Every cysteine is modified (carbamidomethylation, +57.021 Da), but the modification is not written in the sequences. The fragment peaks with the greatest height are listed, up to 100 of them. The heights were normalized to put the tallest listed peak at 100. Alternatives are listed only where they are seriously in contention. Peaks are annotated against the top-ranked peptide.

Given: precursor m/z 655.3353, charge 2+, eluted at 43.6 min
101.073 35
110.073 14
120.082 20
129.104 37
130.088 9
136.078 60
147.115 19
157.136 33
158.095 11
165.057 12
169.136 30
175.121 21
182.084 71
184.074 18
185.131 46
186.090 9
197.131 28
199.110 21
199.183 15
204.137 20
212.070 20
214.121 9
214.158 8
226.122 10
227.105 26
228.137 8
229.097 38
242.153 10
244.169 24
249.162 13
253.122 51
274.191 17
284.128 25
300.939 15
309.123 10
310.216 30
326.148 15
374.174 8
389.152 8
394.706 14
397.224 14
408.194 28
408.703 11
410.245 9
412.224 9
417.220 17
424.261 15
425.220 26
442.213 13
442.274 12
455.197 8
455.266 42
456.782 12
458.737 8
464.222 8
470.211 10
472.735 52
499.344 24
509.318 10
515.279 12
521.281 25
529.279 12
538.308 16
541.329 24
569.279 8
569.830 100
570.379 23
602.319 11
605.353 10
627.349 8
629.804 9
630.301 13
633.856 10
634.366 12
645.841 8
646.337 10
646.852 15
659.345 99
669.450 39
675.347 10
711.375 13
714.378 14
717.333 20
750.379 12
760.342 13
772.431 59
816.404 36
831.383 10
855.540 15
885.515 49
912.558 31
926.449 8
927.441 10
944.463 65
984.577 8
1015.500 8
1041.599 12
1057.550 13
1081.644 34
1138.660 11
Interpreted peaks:
182.08: y1 +Y
253.12: y2 +A
185.13: b2 +LA
717.33: b6
816.40: b7 +V
408.70: b7^2
944.46: b8 +Q
472.74: b8^2
1057.55: b9 +L
529.28: b9^2
410.25: b4-H2O
926.45: b8-H2O
927.44: b8-NH3
464.22: b8-NH3^2
157.14: a2
389.15: CEV internal
101.07: imm. Q
136.08: imm. Y
Match: LADKCEVQLAY [99%]
PTMs: only the fixed ones
Chemical formula: C57H92N14O19S
Calculated mass: 1308.6384 Da
Intensity explained: 26%
Bond coverage: 6 of 10
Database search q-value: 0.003
Protein match: S-adenosylmethionine synthase (metK, A0AAW8RH45)
Position in protein: 302-312
Taxon: Carnobacterium divergens
Precursor neutral mass: 1308.656 Da
Peptide ends: one end was not made by the enzyme
Residues whose order the peaks leave open: L1-A2, D3-E6

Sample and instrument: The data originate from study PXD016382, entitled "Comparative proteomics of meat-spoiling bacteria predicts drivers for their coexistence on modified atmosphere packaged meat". Recorded for this sample: material: bacterial cells; medium: meat simulation medium; time: exponential growth phase. The peptides result from digestion with trypsin. Recorded with HCD fragmentation (instrument: Q Exactive HF-X).